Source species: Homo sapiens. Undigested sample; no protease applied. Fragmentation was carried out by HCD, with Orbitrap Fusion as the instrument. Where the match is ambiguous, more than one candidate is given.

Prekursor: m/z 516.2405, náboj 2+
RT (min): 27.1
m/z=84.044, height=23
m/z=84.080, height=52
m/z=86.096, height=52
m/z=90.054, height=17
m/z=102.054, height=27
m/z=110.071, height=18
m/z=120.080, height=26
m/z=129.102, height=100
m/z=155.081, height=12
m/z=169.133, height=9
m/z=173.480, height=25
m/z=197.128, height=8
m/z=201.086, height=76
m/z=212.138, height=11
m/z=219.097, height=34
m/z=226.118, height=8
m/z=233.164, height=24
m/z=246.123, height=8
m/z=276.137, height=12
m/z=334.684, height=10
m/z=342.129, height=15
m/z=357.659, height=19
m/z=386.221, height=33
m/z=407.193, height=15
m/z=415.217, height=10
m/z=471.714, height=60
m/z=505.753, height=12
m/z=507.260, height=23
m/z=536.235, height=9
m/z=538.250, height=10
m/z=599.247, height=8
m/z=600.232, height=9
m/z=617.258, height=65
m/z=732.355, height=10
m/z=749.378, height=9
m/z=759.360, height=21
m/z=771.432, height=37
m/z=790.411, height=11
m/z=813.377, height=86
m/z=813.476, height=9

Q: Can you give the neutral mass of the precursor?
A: Applying (m/z − 1.00728) × 2 yields 1030.466 Da.

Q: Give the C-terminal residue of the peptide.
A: Residue: alanine (A).

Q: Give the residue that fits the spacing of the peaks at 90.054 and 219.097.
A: Peak-to-peak difference 129.043; matches glutamate (E), residue mass 129.043.

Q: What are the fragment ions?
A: 90.054: y1; 219.097: y2; 415.217: y4; 276.137: b2; 617.258: b5; 357.659: b6++; 813.377: b7; 407.193: b7++; 471.714: b8++; 201.086: y2-H2O; 212.138: b2-CH4SO; 599.247: b5-H2O; 600.232: b5-NH3; 749.378: b7-CH4SO; 169.133: internal PV-CO; 197.128: internal PV; 342.129: internal PDE; 538.250: internal PDEPV; 84.044: imm E-H2O; 84.080: imm K-NH3; 102.054: imm E

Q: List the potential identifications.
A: KM[Oxidation]PDEPVEA
Confidence: 0.99

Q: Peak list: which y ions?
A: y1, y2 and y4.

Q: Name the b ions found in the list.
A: b2, b5, b6, b7 and b8.